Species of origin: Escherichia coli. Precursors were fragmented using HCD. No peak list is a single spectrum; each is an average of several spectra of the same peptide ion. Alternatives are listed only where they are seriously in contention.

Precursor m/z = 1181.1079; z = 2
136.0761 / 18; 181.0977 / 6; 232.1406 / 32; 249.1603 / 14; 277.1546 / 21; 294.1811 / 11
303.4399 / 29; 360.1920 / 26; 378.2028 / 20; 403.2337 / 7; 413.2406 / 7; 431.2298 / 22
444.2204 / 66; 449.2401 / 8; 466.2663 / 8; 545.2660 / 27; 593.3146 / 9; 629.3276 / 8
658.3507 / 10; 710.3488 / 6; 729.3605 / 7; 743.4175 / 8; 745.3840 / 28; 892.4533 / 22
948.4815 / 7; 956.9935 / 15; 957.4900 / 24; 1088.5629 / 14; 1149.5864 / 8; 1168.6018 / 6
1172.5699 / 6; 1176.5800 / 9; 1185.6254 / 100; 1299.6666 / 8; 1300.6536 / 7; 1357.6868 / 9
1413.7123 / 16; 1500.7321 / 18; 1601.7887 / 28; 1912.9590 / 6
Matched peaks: {"232.1406": "y2", "444.2204": "y4", "545.2660": "y5", "658.3507": "y6", "745.3840": "y7", "892.4533": "y8", "1088.5629": "y10", "1185.6254": "y11", "593.3146": "y11(2+)", "1299.6666": "y12", "1413.7123": "y14", "1500.7321": "y15", "1601.7887": "y16", "1912.9590": "y19", "956.9935": "y19(2+)", "277.1546": "b2", "378.2028": "b3", "449.2401": "b4", "1176.5800": "b12", "1168.6018": "y11-17", "360.1920": "b3-18", "431.2298": "b4-18", "629.3276": "b6-18", "249.1603": "a2", "294.1811": "int(PPV)", "413.2406": "int(PTIT)", "136.0761": "imm(Y)", "957.4900": "y19(2+) isotope", "1300.6536": "y12 isotope"}
Match: YLTAPTITSGGNPPVFSLTPDGR
Assignment confidence: firm, 99%
Also possible: -
Mods: none; Chemical formula: C106H165N27O34; Calculated monoisotopic mass: 2360.2012 Da; Order taken from the database: Y1-L2, P5-I7, P14-V15, P20-D21, G22-R23